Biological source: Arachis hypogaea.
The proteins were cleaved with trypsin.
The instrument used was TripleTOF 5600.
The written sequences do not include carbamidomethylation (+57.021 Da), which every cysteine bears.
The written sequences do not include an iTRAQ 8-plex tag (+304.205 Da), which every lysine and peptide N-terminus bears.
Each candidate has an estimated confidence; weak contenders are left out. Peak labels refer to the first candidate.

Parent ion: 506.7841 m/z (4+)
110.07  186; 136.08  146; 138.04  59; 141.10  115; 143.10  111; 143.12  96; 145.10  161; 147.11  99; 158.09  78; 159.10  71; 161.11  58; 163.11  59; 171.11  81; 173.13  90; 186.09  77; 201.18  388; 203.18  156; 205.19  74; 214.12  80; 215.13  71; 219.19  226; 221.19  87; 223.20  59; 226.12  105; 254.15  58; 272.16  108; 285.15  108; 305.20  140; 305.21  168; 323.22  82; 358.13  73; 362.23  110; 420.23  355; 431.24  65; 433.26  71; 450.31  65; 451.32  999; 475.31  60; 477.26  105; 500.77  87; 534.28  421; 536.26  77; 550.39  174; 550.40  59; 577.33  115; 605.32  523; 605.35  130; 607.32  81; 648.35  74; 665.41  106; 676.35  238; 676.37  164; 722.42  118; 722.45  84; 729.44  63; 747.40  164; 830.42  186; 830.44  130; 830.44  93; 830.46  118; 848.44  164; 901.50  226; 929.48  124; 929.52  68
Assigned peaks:
451.32 y1 +K
550.39 y2 +V
665.41 y3 +D
722.42 y4 +G
420.23 b1 +N(+0.98)
477.26 b2 +G
534.28 b3 +G
605.32 b4 +A
676.35 b5 +A
848.44 b7 +AT
830.44 b7-H2O
929.48 b8-H2O
186.09 int GGA
214.12 int AAA
254.15 int ATV-H2O
272.16 int ATV
285.15 int AVN
358.13 int NAGD
Call: N(+0.98)GGAAATVAVNAGDVK 0.99
Modifications: deamidation on N1
Elemental formula: C72[13C]14H146N24[15N]2O29
Error: -4.3 ppm
Cleavages seen: 10 of 15
Protein's organism: Arachis hypogaea
Neutral mass: 2023.107 Da
Order not fixed by the main ion series: A6-T7, V8-A12